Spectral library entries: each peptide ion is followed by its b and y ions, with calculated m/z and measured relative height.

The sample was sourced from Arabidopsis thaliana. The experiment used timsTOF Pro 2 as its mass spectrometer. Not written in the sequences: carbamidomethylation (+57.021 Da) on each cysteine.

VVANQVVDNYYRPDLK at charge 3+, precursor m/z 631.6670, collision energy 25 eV
199.144=562 = b2, 260.197=843 = y2, 270.181=312 = b3, 512.283=229 = b5, 534.777=999 = y8++, 611.351=203 = b6,
641.825=656 = y10++, 691.359=749 = y11++, 755.388=552 = y12++, 812.410=380 = y13++, 847.928=921 = y14++, 954.504=536 = y7,
1183.574=473 = y9, 1282.643=229 = y10

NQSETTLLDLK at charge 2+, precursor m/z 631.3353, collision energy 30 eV
243.109=827 = b2, 488.308=976 = y4, 601.392=999 = y5, 702.440=726 = y6, 803.487=507 = y7, 932.530=429 = y8,
1019.562=765 = y9

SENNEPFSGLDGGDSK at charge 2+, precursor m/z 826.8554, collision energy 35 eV
445.168=639 = b4, 463.215=443 = y5, 574.210=999 = b5, 578.242=561 = y6, 671.263=739 = b6, 691.326=242 = y7,
748.347=213 = y8, 818.332=449 = b7, 835.379=520 = y9, 1079.500=426 = y11, 1208.543=189 = y12, 1322.586=372 = y13,
1436.629=497 = y14

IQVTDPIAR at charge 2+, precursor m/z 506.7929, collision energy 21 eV
242.150=999 = b2, 456.293=375 = y4, 571.320=290 = y5, 672.367=240 = y6, 771.436=629 = y7, 899.495=524 = y8

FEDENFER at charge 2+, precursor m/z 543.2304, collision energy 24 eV
277.118=999 = b2, 392.145=368 = b3, 451.230=579 = y3, 521.188=683 = b4, 565.273=531 = y4, 694.315=373 = y5,
809.342=831 = y6, 911.342=142 = b7, 938.385=594 = y7

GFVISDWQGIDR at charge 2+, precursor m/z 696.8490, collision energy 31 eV
205.097=560 = b2, 304.166=454 = b3, 417.250=999 = b4, 460.251=900 = y4, 588.310=726 = y5, 774.389=741 = y6,
889.416=741 = y7, 976.448=674 = y8, 1089.532=620 = y9

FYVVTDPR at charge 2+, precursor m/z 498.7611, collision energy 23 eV
272.172=349 = y2, 311.139=559 = b2, 488.246=588 = y4, 509.276=268 = b4, 587.315=813 = y5, 686.383=999 = y6,
849.446=253 = y7

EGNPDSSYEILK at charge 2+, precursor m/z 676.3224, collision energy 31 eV
373.281=622 = y3, 502.324=999 = y4, 600.226=547 = b6, 752.419=594 = y6, 839.451=575 = y7, 954.478=85 = y8,
1051.531=490 = y9

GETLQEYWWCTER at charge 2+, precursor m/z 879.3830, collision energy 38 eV
288.119=210 = b3, 401.203=727 = b4, 405.209=508 = y3, 565.240=999 = y4, 658.304=543 = b6, 751.319=412 = y5,
821.368=245 = b7, 937.398=574 = y6, 1007.447=329 = b8, 1100.462=587 = y7, 1193.526=315 = b9, 1229.504=315 = y8,
1357.563=250 = y9, 1571.695=83 = y11

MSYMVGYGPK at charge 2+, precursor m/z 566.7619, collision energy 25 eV
382.143=422 = b3, 513.184=354 = b4, 521.272=769 = y5, 620.340=782 = y6, 751.381=658 = y7, 832.337=298 = b7,
914.444=999 = y8, 1001.476=695 = y9

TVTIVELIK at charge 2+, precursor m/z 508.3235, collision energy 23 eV
373.281=361 = y3, 415.255=413 = b4, 502.324=417 = y4, 601.392=394 = y5, 714.476=417 = y6, 815.524=999 = y7

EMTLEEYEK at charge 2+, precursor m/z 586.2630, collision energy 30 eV
439.219=899 = y3, 568.261=508 = y4, 697.304=999 = y5, 810.388=250 = y6, 911.436=591 = y7

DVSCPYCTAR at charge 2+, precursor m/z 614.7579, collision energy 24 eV
302.135=331 = b3, 507.234=402 = y4, 670.298=429 = y5, 767.350=999 = y6, 882.312=318 = b7, 927.381=300 = y7,
1014.413=398 = y8